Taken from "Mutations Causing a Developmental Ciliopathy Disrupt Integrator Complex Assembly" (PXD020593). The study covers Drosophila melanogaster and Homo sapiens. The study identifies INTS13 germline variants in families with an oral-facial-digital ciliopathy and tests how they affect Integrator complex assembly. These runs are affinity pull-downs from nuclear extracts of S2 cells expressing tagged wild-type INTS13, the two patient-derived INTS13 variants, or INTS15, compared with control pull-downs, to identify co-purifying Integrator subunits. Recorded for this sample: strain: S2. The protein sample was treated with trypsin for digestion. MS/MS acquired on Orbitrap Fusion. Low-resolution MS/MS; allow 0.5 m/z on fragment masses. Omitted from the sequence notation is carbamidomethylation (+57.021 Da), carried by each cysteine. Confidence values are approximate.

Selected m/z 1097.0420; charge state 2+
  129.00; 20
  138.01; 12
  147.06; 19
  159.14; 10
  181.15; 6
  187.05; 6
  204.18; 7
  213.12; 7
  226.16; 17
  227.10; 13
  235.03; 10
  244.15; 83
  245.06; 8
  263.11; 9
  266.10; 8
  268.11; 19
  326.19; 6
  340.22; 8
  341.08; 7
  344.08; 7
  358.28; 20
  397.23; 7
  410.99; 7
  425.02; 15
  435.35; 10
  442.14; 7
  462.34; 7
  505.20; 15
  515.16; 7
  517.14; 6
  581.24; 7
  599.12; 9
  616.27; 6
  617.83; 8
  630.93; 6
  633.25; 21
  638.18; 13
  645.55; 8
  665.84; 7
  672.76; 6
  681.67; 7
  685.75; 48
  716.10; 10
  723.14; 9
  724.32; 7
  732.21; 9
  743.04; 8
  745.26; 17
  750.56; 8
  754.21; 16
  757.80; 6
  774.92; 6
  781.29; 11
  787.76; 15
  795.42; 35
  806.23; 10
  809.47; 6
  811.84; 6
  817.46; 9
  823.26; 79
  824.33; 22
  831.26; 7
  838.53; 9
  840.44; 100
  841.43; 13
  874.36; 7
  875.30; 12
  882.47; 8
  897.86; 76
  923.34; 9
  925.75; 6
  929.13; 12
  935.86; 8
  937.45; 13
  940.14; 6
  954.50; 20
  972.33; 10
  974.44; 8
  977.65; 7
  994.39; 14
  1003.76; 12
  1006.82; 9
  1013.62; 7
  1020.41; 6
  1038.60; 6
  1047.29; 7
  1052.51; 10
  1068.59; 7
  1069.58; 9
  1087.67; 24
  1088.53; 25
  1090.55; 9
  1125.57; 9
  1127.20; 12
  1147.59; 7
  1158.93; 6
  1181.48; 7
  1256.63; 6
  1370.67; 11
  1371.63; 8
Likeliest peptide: VSVLN(+0.98)GDHPGPVQCVQFNPK (98%)
Formula: C96H149N27O30S
Calculated mass: 2192.0684 Da
Precursor mass error: +0.5 ppm
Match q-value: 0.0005
Protein: WD repeat-containing protein 82 (Wdr82, Q9VLN1)
Taxon: Drosophila melanogaster
Observed mass: 2192.069 Da
Stretches of unproven order: V1-S2, D7-H8, P9-V12, Q13-C14
Peak identities: 147.06: y(1); 244.15: y(2); 358.28: y(3); 505.20: y(4); 633.25: y(5); 732.21: y(6); 1020.41: y(8); 1370.67: y(12); 685.75: y(12)(2+); 811.84: y(14)(2+); 840.44: y(15)(2+); 897.86: y(16)(2+); 954.50: y(17)(2+); 187.05: b(2); 823.26: b(8); 129.00: y(1)-H2O; 226.16: y(2)-H2O; 340.22: y(3)-H2O; 616.27: y(5)-NH3; 874.36: y(7)-H2O; 875.30: y(7)-NH3; 1256.63: y(11)-NH3; 268.11: b(3)-H2O; 806.23: b(8)-NH3; 159.14: a(2); 795.42: a(8); 824.33: b(8) isotope; 1371.63: y(12) isotope